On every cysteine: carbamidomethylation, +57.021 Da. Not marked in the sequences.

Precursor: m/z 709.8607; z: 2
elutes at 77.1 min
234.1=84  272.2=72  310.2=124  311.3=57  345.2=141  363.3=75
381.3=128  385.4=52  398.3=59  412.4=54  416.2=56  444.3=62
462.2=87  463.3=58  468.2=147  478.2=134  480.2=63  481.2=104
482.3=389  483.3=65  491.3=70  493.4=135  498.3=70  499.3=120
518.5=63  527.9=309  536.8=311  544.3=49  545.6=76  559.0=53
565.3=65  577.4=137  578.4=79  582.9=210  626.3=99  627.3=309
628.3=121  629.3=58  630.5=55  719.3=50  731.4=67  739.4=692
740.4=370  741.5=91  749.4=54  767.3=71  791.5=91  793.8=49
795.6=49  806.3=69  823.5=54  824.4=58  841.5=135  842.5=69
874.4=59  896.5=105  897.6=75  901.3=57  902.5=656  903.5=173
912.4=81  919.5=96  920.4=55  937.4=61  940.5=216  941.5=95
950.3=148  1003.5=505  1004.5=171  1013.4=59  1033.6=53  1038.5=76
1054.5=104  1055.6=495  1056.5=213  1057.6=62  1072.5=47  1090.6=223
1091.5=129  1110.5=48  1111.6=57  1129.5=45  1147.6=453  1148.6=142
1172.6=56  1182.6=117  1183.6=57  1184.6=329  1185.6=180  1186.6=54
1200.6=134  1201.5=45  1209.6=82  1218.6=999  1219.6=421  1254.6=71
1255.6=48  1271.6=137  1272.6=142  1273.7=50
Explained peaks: 310.2 -> y2, 381.3 -> y3, 482.3 -> y4, 739.4 -> y7, 902.5 -> y8, 1003.5 -> y9, 1090.6 -> y10, 1147.6 -> y11, 1218.6 -> y12, 272.2 -> b3, 416.2 -> b5, 767.3 -> b8, 824.4 -> b9, 937.4 -> b10, 1038.5 -> b11, 1272.6 -> b13, 363.3 -> y3-H2O, 577.4 -> y5-H2O, 493.4 -> y9-H2O^2, 1072.5 -> y10-H2O, 1129.5 -> y11-H2O, 1200.6 -> y12-H2O, 398.3 -> b5-H2O, 499.3 -> b6-H2O, 749.4 -> b8-H2O, 806.3 -> b9-H2O, 919.5 -> b10-H2O, 1254.6 -> b13-H2O, 483.3 -> y4 isotope, 740.4 -> y7 isotope, 903.5 -> y8 isotope, 920.4 -> b10-H2O isotope, 1004.5 -> y9 isotope, 1148.6 -> y11 isotope, 1219.6 -> y12 isotope, 1255.6 -> b13-H2O isotope, 1273.7 -> b13 isotope
Top candidate: TVAGSTYSGITAYK
Match confidence: almost certain
Modified residues: none
Mass error: -1.5 ppm
Intensity explained: 52%
Bonds covered: 12 of 13
Protein's organism: Bdellovibrio bacteriovorus
Neutral mass: 1417.707 Da
Order taken from the database: T1-V2

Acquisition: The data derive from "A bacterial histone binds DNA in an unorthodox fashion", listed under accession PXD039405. Digestion of the proteins employed trypsin. Fragmentation technique: CID. Fragments were measured at unit resolution, so match them within 0.5 m/z.